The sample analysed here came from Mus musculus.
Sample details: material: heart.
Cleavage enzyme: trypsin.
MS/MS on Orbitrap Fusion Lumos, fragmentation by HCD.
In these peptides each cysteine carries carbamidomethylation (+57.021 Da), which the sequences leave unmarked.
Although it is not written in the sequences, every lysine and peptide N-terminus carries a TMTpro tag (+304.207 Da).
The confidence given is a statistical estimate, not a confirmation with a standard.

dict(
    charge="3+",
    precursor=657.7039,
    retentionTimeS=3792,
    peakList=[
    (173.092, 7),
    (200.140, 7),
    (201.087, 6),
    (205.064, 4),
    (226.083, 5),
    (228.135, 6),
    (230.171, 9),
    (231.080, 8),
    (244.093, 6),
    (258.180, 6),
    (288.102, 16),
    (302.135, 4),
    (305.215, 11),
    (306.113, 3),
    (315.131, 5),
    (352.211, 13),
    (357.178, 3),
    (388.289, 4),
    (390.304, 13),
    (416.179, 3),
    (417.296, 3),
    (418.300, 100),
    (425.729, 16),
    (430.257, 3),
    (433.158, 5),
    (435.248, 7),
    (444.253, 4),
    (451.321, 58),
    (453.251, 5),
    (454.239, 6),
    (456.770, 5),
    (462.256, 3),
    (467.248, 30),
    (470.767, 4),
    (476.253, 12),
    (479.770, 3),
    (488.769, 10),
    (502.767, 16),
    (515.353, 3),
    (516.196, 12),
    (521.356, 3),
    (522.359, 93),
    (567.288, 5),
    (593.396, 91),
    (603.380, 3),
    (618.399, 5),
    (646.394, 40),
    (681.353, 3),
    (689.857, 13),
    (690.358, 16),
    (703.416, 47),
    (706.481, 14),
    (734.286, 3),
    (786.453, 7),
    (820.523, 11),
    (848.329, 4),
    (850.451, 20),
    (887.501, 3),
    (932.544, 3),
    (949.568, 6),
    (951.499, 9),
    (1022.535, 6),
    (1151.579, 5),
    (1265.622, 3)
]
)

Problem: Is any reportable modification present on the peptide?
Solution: Yes, record oxidation on M5.

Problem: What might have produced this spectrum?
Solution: LPMGM(ox)TAENLAAK
Confidence: very high, 99%

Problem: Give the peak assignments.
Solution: 451.32 = y1 +K; 522.36 = y2 +A; 593.40 = y3 +A; 706.48 = y4 +L; 820.52 = y5 +N; 949.57 = y6 +E; 418.30 = b1 +L; 515.35 = b2 +P; 646.39 = b3 +M; 703.42 = b4 +G; 850.45 = b5 +M(ox); 951.50 = b6 +T; 1022.54 = b7 +A; 1151.58 = b8 +E; 1265.62 = b9 +N; 932.54 = y6-NH3; 786.45 = b5-CH4SO; 887.50 = b6-CH4SO; 390.30 = a1; 618.40 = a3; 173.09 = int. TA; 200.14 = int. NL-CO; 201.09 = int. AE; 205.06 = int. GM(ox); 226.08 = int. EN-H2O; 228.14 = int. NL; 244.09 = int. EN; 288.10 = int. GM(ox)T-H2O; 302.14 = int. TAE; 306.11 = int. GM(ox)T; 315.13 = int. AEN; 357.18 = int. ENL; 416.18 = int. TAEN; 433.16 = int. PMGM(ox); 305.22 = tag ion

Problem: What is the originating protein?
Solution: 3-ketoacyl-CoA thiolase, mitochondrial (Acaa2, Q8BWT1), residues 159 to 171.

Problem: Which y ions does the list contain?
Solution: y1, y2, y3, y4, y5 and y6.